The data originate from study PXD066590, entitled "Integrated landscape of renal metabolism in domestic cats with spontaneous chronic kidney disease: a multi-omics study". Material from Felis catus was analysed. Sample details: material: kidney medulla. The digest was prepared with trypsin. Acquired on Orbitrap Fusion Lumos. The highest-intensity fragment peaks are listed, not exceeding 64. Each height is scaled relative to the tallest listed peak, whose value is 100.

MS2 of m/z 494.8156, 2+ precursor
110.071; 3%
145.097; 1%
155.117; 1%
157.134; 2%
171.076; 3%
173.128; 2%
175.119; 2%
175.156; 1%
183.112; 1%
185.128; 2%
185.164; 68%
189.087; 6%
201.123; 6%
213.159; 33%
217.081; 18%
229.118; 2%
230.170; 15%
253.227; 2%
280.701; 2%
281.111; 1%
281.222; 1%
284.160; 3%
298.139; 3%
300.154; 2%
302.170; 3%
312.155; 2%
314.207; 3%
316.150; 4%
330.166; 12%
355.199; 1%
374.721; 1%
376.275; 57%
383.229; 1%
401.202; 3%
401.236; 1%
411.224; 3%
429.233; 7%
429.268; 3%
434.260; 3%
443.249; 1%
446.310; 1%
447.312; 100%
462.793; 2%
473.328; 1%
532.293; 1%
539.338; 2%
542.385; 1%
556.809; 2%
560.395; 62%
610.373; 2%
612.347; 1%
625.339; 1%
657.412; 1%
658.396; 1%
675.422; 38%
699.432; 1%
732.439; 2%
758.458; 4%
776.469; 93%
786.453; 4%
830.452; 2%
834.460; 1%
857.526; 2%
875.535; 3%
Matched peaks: 376.275 (y1), 447.312 (y2), 560.395 (y3), 675.422 (y4), 776.469 (y5), 875.535 (y6), 213.159 (b2), 314.207 (b3), 429.233 (b4), 542.385 (y3-18), 657.412 (y4-18), 658.396 (y4-17), 758.458 (y5-18), 857.526 (y6-18), 429.268 (y6-18^2+), 411.224 (b4-18), 185.164 (a2), 401.236 (a4), 157.134 (internal LA-28), 173.128 (internal VT-28), 183.112 (internal VT-18), 185.128 (internal LA), 189.087 (internal TD-28), 201.123 (internal VT), 217.081 (internal TD), 229.118 (internal DL), 298.139 (internal VTD-18), 300.154 (internal DLA), 312.155 (internal TDL-18), 316.150 (internal VTD), 330.166 (internal TDL), 401.202 (internal TDLA), 230.170 (cleaved tag)
Sequences that fit:
1. LVTDLAK(+229.16) - 99%
Elemental formula: C42[13C]4H82N9[15N]O13
Intensity explained: 91%
Bond coverage: 6 of 6
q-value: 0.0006
From protein: Albumin (ALB, P49064)
Measured neutral mass: 987.617 Da